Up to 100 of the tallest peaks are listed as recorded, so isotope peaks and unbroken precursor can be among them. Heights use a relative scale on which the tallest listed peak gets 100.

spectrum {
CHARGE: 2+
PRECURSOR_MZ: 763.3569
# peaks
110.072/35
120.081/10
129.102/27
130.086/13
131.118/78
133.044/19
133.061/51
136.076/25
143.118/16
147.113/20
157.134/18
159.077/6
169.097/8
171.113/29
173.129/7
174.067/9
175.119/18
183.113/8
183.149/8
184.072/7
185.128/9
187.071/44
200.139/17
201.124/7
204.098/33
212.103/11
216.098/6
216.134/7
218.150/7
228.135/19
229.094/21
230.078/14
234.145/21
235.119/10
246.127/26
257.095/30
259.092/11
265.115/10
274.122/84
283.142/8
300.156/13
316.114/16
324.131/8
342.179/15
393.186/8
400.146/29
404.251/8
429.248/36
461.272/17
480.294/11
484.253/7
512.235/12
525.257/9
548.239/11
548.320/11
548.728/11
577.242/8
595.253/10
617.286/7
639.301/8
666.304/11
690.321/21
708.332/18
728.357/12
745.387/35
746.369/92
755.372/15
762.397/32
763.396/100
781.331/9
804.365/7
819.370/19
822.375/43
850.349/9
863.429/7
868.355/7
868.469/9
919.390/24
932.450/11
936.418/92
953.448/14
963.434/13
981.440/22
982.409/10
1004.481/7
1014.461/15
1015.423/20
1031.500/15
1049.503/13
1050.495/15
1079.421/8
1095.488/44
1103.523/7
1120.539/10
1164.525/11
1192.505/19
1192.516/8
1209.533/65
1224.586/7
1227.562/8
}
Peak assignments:
- y1, 133.06
- y2, 204.10
- y7, 745.39
- b2, 274.12
- b6, 666.30
- b7, 781.33
- b8, 868.36
- b9, 981.44
- b10, 1095.49
- b11, 1209.53
- y2-NH3, 187.07
- y3-NH3, 300.16
- y7-NH3, 728.36
- y10-H2O, 1050.50
- b8-H2O, 850.35
- b9-H2O, 963.43
- b11-NH3, 1192.51
- a2, 246.13
- a9, 953.45
- internal HAD, 324.13
- internal LNN, 342.18
- internal PSHA, 393.19
- imm. H, 110.07
- imm. C(cam), 133.04
Candidate sequences:
- LC[+57.0215]PSHADSLNNLAN (99%)
Calculated monoisotopic mass: 1524.6991 Da
Precursor error: +0.1 ppm
Explained intensity: 31%
Backbone bonds with an ion: 9 of 13
Cleavage: one end was not made by the enzyme
Residues the ladder does not order: L1-C2, P3-A6

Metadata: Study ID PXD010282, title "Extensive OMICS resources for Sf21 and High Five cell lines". The study covers Spodoptera frugiperda and Trichoplusia ni. Sample conditions: strain: Sf21; material: cells; extract: tryptic peptides, high pH reversed-phase prefractionated; method: MaxQuant Andromeda peak list, HCD FTMS. Enzymatic digestion was performed using trypsin. Fragments with a clear isotope pattern were recalculated as singly charged ions.